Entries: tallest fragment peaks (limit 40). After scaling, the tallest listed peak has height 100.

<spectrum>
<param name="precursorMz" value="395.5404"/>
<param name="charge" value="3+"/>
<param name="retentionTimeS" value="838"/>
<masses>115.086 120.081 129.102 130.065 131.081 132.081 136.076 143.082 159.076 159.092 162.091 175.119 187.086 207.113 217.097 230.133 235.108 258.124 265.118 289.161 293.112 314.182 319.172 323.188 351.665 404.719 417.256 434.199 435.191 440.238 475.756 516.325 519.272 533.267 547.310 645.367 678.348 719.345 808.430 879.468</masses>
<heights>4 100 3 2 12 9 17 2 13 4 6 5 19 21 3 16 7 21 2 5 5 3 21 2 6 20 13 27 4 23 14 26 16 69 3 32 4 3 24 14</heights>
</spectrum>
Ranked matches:
1. FSAAYEVKNR	99%
Modified residues: none | Molecular formula: C53H81N15O16 | Monoisotopic mass: 1183.5986 Da | Error: +0.7 ppm | Share of listed intensity explained: 64% | Bonds covered: 9 of 9 | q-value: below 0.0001 | From protein: Uncharacterized protein (Amuc_0513, B2UNY1) | Position in protein: 571-580 | Protein's organism: Akkermansia muciniphila | Observed mass: 1183.599 Da
Fragment assignments: 175.119: y1; 289.161: y2; 417.256: y3; 516.325: y4; 645.367: y5; 323.188: y5^2; 808.430: y6; 404.719: y6^2; 879.468: y7; 440.238: y7^2; 475.756: y8^2; 519.272: y9^2; 235.108: b2; 314.182: y5-H2O^2; 217.097: b2-H2O; 207.113: a2; 115.086: internal AA-CO; 131.081: internal SA-CO; 143.082: internal AA; 159.076: internal SA; 265.118: internal YE-CO; 293.112: internal YE; 120.081: F immonium; 136.076: Y immonium
Likely interfering peptide: AWVDSGR, charge 2, m/z 395.70; its peaks: 258.124: b2; 319.172: y3; 434.199: y4; 533.267: y5; 719.345: y6

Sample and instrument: The specimen is from Akkermansia muciniphila ATCC BAA-835. The sample: strain: MucT (ATCC BAA-835); material: cells; medium: basal medium; treatment: vehicle control; time: 21 h. Digestion of the proteins employed trypsin. Tandem mass spectra were obtained on Orbitrap Exploris 480 by means of HCD fragmentation.